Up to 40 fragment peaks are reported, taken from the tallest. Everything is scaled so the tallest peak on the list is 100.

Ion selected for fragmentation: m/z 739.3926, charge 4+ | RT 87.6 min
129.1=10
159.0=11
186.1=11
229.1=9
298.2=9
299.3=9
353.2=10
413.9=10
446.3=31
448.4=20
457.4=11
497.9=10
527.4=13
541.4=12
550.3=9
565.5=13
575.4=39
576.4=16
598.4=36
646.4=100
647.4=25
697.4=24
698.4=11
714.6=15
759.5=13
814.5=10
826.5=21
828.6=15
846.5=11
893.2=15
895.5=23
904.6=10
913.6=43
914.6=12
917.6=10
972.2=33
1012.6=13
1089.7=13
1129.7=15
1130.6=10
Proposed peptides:
1. NRDLVVESVSAEDIGKLPDASIAESIAR (prob. 0.99)
Modified residues: none
Precursor mass error: +1.9 ppm
Matched intensity: 81%
Bond coverage: 16 of 27
Fragment ions: y2-NH3 (229.1), b7++ (413.9), y4 (446.3), b8++ (457.4), b10++ (550.3), y11++ (565.5), y5 (575.4), y5 isotope (576.4), b5 (598.4), y6 (646.4), y6 isotope (647.4), b6 (697.4), b6 isotope (698.4), y14++ (714.6), y7 (759.5), b7 (826.5), y16++ (828.6), y8 (846.5), y17++ (893.2), b8-H2O or y26+++ (895.5), b17-H2O++ (904.6), b17++ (913.6), y9 (917.6), y19++ (972.2), b9 (1012.6), b21-H2O++ (1089.7), y11 (1129.7), y11 isotope (1130.6)

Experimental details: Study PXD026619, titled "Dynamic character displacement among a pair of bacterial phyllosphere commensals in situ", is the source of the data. The study's record names Rhizobium sp. Leaf68 and Sphingomonas sp. Leaf257. Two leaf commensal bacteria, Sphingomonas Leaf257 and Rhizobium Leaf68, were recovered from Arabidopsis phyllosphere after mono- or co-colonization and their proteomes compared. Growth on agar served as a reference to in planta conditions. The aim was to test whether co-occurrence shifts proteome allocation. Proteins were subjected to digestion with trypsin. Measured on Orbitrap Fusion (HCD). Fragment tolerance: 0.5 m/z.